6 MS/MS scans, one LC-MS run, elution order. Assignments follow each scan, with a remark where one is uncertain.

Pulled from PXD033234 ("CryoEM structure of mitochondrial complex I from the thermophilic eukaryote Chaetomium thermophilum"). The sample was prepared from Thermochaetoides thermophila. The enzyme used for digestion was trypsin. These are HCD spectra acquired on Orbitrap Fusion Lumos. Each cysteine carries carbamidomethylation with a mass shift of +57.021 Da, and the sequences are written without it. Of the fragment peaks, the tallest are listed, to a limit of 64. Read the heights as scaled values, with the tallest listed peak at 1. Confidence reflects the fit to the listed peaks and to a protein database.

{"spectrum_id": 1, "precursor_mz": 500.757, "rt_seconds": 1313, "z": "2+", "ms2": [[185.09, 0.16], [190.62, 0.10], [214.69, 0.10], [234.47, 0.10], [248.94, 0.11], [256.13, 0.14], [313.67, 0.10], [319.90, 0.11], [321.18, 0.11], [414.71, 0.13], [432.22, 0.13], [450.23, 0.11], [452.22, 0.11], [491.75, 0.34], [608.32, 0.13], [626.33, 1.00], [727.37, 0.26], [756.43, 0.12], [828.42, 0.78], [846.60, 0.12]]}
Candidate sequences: none found

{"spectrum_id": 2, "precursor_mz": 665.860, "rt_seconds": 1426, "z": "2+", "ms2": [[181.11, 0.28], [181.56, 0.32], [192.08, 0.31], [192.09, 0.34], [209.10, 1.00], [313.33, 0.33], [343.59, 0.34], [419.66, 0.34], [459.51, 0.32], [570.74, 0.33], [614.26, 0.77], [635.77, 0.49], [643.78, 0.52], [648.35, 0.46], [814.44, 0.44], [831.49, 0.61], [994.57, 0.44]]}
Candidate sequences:
1) AHQYLQDSLKK: 0.80
What each peak is:
181.11 → a2
209.10 → b2
831.49 → y7
994.57 → y8

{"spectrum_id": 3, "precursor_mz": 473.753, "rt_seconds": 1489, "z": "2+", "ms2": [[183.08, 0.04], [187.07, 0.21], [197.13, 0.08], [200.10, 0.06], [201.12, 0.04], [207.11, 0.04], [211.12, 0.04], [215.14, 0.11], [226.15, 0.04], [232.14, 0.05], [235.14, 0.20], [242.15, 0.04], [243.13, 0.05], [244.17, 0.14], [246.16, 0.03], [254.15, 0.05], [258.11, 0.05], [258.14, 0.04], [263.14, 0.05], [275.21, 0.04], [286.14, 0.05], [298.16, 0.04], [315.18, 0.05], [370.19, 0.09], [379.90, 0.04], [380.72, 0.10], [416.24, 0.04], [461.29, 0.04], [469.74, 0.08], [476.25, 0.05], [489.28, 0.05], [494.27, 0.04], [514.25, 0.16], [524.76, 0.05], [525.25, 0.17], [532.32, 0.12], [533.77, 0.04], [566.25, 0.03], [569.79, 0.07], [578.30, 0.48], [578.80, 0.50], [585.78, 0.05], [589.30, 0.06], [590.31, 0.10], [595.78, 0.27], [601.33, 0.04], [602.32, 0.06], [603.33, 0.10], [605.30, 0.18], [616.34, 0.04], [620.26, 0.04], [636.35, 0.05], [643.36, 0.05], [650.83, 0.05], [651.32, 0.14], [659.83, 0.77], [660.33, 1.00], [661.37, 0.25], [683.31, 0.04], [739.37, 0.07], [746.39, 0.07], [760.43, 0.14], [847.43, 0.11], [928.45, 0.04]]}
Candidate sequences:
1) DAVEAWKK: 0.90
What each peak is:
187.07 → b2
258.14 → a3
275.21 → y2
286.14 → b3
380.72 → y6^2
416.24 → y7^2
461.29 → y3
532.32 → y4
643.36 → y5-H2O
661.37 → y5
760.43 → y6

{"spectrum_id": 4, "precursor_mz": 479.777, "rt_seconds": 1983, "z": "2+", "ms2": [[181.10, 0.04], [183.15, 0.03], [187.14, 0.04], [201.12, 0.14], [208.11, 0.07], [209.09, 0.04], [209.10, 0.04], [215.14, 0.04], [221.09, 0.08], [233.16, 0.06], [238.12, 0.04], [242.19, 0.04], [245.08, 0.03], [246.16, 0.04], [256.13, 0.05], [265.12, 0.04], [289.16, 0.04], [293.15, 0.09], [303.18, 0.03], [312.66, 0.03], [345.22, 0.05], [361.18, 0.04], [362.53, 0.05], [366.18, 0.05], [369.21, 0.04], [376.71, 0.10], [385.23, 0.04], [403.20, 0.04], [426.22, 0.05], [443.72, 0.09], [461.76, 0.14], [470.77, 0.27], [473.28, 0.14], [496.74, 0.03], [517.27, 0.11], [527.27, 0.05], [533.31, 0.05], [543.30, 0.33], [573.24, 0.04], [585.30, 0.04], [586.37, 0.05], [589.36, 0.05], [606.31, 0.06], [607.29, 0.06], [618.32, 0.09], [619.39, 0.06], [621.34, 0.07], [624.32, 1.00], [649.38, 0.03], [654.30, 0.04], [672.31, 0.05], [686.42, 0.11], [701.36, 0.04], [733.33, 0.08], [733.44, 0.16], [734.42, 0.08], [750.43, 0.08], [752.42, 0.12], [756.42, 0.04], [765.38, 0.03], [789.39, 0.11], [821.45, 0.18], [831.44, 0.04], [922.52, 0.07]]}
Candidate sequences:
1) QPFIQVAR: 0.90
What each peak is:
208.11 → b2-H2O
209.09 → b2-NH3
246.16 → y2
345.22 → y3
470.77 → prec-H2O^2
473.28 → y4
586.37 → y5
733.44 → y6

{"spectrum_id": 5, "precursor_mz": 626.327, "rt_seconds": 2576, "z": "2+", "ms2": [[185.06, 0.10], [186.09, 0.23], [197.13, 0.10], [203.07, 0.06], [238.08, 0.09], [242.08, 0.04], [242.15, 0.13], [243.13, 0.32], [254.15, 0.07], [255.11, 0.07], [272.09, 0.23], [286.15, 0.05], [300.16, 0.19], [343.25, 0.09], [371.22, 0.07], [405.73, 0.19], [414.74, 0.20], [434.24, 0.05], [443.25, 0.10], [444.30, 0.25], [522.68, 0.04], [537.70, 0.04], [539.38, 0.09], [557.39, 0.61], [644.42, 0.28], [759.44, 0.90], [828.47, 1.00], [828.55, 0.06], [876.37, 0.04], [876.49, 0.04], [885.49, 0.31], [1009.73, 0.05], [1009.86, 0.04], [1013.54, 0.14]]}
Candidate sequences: unassigned

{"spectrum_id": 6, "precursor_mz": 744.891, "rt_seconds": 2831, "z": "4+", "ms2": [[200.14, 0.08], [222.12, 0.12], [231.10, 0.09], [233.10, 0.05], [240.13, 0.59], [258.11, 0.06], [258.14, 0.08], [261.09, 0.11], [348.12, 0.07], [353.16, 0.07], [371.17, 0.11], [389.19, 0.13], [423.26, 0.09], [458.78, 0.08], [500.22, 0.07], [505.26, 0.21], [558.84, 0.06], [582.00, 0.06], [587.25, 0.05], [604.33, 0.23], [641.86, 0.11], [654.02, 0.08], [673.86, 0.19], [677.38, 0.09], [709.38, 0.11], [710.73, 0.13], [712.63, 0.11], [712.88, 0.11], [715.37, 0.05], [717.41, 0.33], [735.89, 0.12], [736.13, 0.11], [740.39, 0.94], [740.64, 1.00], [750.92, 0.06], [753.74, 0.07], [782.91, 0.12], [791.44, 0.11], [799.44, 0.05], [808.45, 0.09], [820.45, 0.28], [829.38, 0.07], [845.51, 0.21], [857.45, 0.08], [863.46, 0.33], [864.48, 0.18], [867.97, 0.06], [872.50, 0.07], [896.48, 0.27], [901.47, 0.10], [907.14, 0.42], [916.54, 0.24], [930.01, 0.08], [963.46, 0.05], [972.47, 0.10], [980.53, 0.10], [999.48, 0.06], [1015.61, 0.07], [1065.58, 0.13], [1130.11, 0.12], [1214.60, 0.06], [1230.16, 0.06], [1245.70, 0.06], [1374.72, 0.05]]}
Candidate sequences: no confident match